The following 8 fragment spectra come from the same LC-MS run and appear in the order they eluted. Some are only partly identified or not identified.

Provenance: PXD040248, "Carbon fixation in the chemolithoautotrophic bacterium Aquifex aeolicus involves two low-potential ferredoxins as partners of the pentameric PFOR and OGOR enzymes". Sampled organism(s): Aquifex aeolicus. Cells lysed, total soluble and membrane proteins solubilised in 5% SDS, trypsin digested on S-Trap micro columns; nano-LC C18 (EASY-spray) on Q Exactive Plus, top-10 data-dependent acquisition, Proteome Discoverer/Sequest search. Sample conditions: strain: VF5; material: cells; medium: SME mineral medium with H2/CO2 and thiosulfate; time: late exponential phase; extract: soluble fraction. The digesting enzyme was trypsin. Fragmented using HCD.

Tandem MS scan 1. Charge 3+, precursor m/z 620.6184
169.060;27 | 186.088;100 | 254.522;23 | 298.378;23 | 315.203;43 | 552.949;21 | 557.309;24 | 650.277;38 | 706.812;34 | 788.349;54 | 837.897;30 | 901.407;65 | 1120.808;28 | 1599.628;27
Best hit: ANVYLMSHPD[+57.0215]EAC[+57.0215]PAK [doubtful, 10%] / ANVYLM[+57.0215]SHPDEAC[+57.0215]PAK [doubtful, 10%] / ANVYLMSH[+57.0215]PDEAC[+57.0215]PAK [doubtful, 10%] / ANVYLMSHPDE[+57.0215]AC[+57.0215]PAK [doubtful, 5%]
The doubt is over which residue is modified.
Peak identities, assuming the first:
169.060;27 <b2-NH3> | 186.088;100 <b2> | 254.522;23 <n/a> | 298.378;23 <n/a> | 315.203;43 <y3> | 552.949;21 <n/a> | 557.309;24 <n/a> | 650.277;38 <y11++> | 706.812;34 <y12++> | 788.349;54 <y13++> | 837.897;30 <n/a> | 901.407;65 <n/a> | 1120.808;28 <n/a> | 1599.628;27 <n/a>

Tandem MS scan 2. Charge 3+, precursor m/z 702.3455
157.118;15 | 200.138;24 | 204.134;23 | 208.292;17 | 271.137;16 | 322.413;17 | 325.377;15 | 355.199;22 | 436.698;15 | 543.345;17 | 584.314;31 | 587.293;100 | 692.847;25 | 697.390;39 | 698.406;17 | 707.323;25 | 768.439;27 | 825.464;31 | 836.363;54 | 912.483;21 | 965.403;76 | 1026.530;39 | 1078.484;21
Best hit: VREAAGLAGSNIEESTGEEGK selected as M+1 [confident, 99%]
Theoretical neutral mass: 2103.0080 Da
Protein's organism: Aquifex aeolicus
Peak identities:
157.118;15 <n/a> | 200.138;24 <n/a> | 204.134;23 <y2> | 208.292;17 <n/a> | 271.137;16 <n/a> | 322.413;17 <n/a> | 325.377;15 <n/a> | 355.199;22 <n/a> | 436.698;15 <n/a> | 543.345;17 <n/a> | 584.314;31 <b6> | 587.293;100 <n/a> | 692.847;25 <n/a> | 697.390;39 <b7> | 698.406;17 <n/a> | 707.323;25 <y7> | 768.439;27 <b8> | 825.464;31 <b9> | 836.363;54 <y8> | 912.483;21 <b10> | 965.403;76 <y9> | 1026.530;39 <b11> | 1078.484;21 <y10>

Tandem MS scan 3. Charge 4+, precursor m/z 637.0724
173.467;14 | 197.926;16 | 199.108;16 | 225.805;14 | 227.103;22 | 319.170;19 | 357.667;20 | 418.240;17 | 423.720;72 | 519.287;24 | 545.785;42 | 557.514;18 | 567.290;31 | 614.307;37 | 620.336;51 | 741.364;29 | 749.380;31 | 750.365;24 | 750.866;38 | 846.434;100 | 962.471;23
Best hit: no peptide assigned

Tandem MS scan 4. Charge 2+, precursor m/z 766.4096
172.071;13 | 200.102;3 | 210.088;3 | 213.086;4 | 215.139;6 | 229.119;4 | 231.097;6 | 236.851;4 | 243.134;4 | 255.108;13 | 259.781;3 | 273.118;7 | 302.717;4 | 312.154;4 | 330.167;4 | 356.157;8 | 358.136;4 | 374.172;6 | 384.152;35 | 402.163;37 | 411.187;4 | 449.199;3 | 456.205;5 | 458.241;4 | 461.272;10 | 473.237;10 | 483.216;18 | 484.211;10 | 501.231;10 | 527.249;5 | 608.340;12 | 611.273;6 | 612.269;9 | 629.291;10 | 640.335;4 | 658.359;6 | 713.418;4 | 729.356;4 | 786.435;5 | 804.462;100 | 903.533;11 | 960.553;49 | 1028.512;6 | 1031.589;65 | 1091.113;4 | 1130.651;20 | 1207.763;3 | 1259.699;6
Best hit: [+57.0215]-GGTEVAGVPVFNTVK [leaning, 65%]
Peak identities:
172.071;13 <b2> | 200.102;3 <n/a> | 210.088;3 <n/a> | 213.086;4 <internal TE-H2O> | 215.139;6 <n/a> | 229.119;4 <internal EV> | 231.097;6 <internal TE> | 236.851;4 <n/a> | 243.134;4 <n/a> | 255.108;13 <b3-H2O> | 259.781;3 <n/a> | 273.118;7 <b3> | 302.717;4 <n/a> | 312.154;4 <internal TEV-H2O> | 330.167;4 <internal TEV> | 356.157;8 <n/a> | 358.136;4 <n/a> | 374.172;6 <n/a> | 384.152;35 <b4-H2O> | 402.163;37 <b4> | 411.187;4 <n/a> | 449.199;3 <n/a> | 456.205;5 <n/a> | 458.241;4 <internal PVFN> | 461.272;10 <y4> | 473.237;10 <a5> | 483.216;18 <b5-H2O> | 484.211;10 <n/a> | 501.231;10 <b5> | 527.249;5 <n/a> | 608.340;12 <y5> | 611.273;6 <b7-H2O> | 612.269;9 <n/a> | 629.291;10 <b7> | 640.335;4 <n/a> | 658.359;6 <internal PVFNTV> | 713.418;4 <n/a> | 729.356;4 <n/a> | 786.435;5 <n/a> | 804.462;100 <y7> | 903.533;11 <y8> | 960.553;49 <y9> | 1028.512;6 <n/a> | 1031.589;65 <y10> | 1091.113;4 <n/a> | 1130.651;20 <y11> | 1207.763;3 <n/a> | 1259.699;6 <y12>

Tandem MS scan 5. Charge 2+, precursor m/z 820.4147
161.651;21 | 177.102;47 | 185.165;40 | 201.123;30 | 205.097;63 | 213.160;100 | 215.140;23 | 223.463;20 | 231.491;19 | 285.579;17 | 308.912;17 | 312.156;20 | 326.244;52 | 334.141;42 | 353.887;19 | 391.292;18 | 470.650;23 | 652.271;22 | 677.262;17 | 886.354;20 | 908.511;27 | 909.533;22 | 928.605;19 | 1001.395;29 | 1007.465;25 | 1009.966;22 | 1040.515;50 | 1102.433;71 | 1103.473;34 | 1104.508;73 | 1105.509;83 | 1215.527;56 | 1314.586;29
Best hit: no reliable match

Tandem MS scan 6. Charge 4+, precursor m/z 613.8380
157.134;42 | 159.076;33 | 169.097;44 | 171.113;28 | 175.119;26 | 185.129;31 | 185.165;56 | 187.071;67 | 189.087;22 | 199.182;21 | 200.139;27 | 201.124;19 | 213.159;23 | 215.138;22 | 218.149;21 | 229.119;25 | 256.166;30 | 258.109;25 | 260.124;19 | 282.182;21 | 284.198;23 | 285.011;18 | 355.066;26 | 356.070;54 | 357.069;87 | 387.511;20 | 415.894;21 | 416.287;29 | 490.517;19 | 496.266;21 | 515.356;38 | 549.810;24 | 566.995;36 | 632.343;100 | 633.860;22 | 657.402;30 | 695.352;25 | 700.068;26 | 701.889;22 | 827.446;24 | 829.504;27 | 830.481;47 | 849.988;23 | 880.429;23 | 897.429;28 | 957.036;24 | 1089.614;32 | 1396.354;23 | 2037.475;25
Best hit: GEAPAIVDPAKEAIMKPQLTMLK selected as M+1 [fairly confident, 90%]
Theoretical neutral mass: 2450.3277 Da
Protein's organism: Aquifex aeolicus
Peak identities:
157.134;42 <n/a> | 159.076;33 <a2> | 169.097;44 <n/a> | 171.113;28 <n/a> | 175.119;26 <n/a> | 185.129;31 <n/a> | 185.165;56 <n/a> | 187.071;67 <b2> | 189.087;22 <n/a> | 199.182;21 <n/a> | 200.139;27 <n/a> | 201.124;19 <n/a> | 213.159;23 <n/a> | 215.138;22 <n/a> | 218.149;21 <n/a> | 229.119;25 <n/a> | 256.166;30 <n/a> | 258.109;25 <b3> | 260.124;19 <n/a> | 282.182;21 <internal PAI> | 284.198;23 <internal AIV> | 285.011;18 <n/a> | 355.066;26 <n/a> | 356.070;54 <n/a> | 357.069;87 <n/a> | 387.511;20 <n/a> | 415.894;21 <n/a> | 416.287;29 <n/a> | 490.517;19 <n/a> | 496.266;21 <n/a> | 515.356;38 <n/a> | 549.810;24 <n/a> | 566.995;36 <y15+++> | 632.343;100 <n/a> | 633.860;22 <n/a> | 657.402;30 <n/a> | 695.352;25 <n/a> | 700.068;26 <n/a> | 701.889;22 <y12++> | 827.446;24 <n/a> | 829.504;27 <n/a> | 830.481;47 <y7> | 849.988;23 <y15++> | 880.429;23 <n/a> | 897.429;28 <n/a> | 957.036;24 <y17++> | 1089.614;32 <y9> | 1396.354;23 <n/a> | 2037.475;25 <n/a>

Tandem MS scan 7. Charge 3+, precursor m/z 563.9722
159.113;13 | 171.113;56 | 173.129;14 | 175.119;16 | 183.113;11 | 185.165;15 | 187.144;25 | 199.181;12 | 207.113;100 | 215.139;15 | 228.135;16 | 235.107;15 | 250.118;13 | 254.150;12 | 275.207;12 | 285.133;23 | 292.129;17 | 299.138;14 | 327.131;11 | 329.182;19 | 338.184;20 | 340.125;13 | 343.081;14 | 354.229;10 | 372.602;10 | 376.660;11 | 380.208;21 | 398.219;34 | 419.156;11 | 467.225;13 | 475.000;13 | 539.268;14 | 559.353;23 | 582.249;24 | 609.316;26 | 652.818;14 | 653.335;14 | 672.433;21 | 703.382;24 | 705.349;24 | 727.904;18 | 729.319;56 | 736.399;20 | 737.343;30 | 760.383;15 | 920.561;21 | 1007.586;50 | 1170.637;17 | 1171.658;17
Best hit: AYGLNYSTFINGLKK selected as M+1 [confident, 99%]
Theoretical neutral mass: 1687.8934 Da
Protein's organism: Aquifex aeolicus
Peak identities:
159.113;13 <n/a> | 171.113;56 <n/a> | 173.129;14 <n/a> | 175.119;16 <n/a> | 183.113;11 <n/a> | 185.165;15 <n/a> | 187.144;25 <n/a> | 199.181;12 <n/a> | 207.113;100 <a2> | 215.139;15 <n/a> | 228.135;16 <n/a> | 235.107;15 <b2> | 250.118;13 <n/a> | 254.150;12 <n/a> | 275.207;12 <y2> | 285.133;23 <n/a> | 292.129;17 <b3> | 299.138;14 <n/a> | 327.131;11 <n/a> | 329.182;19 <n/a> | 338.184;20 <n/a> | 340.125;13 <n/a> | 343.081;14 <n/a> | 354.229;10 <n/a> | 372.602;10 <n/a> | 376.660;11 <n/a> | 380.208;21 <n/a> | 398.219;34 <n/a> | 419.156;11 <n/a> | 467.225;13 <n/a> | 475.000;13 <n/a> | 539.268;14 <n/a> | 559.353;23 <y5> | 582.249;24 <n/a> | 609.316;26 <n/a> | 652.818;14 <n/a> | 653.335;14 <n/a> | 672.433;21 <y6> | 703.382;24 <n/a> | 705.349;24 <n/a> | 727.904;18 <y13++> | 729.319;56 <n/a> | 736.399;20 <n/a> | 737.343;30 <n/a> | 760.383;15 <n/a> | 920.561;21 <y8> | 1007.586;50 <y9> | 1170.637;17 <y10> | 1171.658;17 <n/a>

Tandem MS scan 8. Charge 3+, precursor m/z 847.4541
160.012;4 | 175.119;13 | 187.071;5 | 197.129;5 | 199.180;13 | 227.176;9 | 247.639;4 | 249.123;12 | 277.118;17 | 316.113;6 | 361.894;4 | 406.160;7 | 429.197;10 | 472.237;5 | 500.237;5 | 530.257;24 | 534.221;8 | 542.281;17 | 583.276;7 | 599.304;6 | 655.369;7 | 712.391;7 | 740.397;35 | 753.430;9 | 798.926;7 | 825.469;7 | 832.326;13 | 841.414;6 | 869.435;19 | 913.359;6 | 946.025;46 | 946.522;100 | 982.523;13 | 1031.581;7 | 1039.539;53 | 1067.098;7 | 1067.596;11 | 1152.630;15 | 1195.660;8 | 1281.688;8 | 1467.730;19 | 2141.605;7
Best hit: FEEAGIPVVGDDIKSQVGATIVHR selected as M+3 [fairly confident, 90%]
Theoretical neutral mass: 2536.3286 Da
Protein's organism: Aquifex aeolicus
Peak identities:
160.012;4 <n/a> | 175.119;13 <y1> | 187.071;5 <n/a> | 197.129;5 <n/a> | 199.180;13 <n/a> | 227.176;9 <n/a> | 247.639;4 <n/a> | 249.123;12 <a2> | 277.118;17 <b2> | 316.113;6 <n/a> | 361.894;4 <n/a> | 406.160;7 <b3> | 429.197;10 <n/a> | 472.237;5 <internal DDIK> | 500.237;5 <n/a> | 530.257;24 <n/a> | 534.221;8 <b5> | 542.281;17 <n/a> | 583.276;7 <n/a> | 599.304;6 <n/a> | 655.369;7 <n/a> | 712.391;7 <y13++> | 740.397;35 <n/a> | 753.430;9 <y7> | 798.926;7 <n/a> | 825.469;7 <n/a> | 832.326;13 <n/a> | 841.414;6 <n/a> | 869.435;19 <n/a> | 913.359;6 <n/a> | 946.025;46 <y18++> | 946.522;100 <y18++ 13C> | 982.523;13 <n/a> | 1031.581;7 <n/a> | 1039.539;53 <n/a> | 1067.098;7 <n/a> | 1067.596;11 <y10> | 1152.630;15 <n/a> | 1195.660;8 <n/a> | 1281.688;8 <n/a> | 1467.730;19 <n/a> | 2141.605;7 <n/a>